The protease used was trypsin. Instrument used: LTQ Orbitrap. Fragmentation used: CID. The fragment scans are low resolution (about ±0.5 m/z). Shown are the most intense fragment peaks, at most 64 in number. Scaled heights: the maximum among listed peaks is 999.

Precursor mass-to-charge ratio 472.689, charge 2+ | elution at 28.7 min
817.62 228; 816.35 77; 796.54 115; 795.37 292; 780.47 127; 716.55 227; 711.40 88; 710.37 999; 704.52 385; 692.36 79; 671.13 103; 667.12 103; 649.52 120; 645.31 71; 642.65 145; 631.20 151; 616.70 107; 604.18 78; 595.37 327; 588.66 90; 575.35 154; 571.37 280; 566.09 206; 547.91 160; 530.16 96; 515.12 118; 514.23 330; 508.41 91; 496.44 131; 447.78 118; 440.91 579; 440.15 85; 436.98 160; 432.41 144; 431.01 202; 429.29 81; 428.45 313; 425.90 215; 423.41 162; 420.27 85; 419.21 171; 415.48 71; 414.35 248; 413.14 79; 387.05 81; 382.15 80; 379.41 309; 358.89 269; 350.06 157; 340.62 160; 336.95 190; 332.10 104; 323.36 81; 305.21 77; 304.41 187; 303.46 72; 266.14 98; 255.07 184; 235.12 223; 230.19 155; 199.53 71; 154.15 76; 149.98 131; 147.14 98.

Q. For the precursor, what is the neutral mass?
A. 943.363 Da, from (m/z − 1.00728) × 2.

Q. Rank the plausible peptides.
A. SM(+15.99)DSETKM
Certainty: confident

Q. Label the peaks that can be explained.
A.
  149.98 y1
  235.12 b2
  332.10 b3-H2O
  350.06 b3
  379.41 y3
  419.21 b4-H2O
  508.41 y4
  595.37 y5
  692.36 y6-H2O
  710.37 y6
  711.40 y6 13C
  795.37 b7
  796.54 b7 13C

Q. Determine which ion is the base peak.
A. m/z 710.37 = y6; the last 6 residues (DSETKM), charge 1+.

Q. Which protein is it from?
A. Excitatory amino acid transporter 1 (SLC1A3, P46411), residues 535 to 542.

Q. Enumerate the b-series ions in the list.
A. b2, b3 and b7.

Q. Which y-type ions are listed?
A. y1, y3, y4, y5 and y6.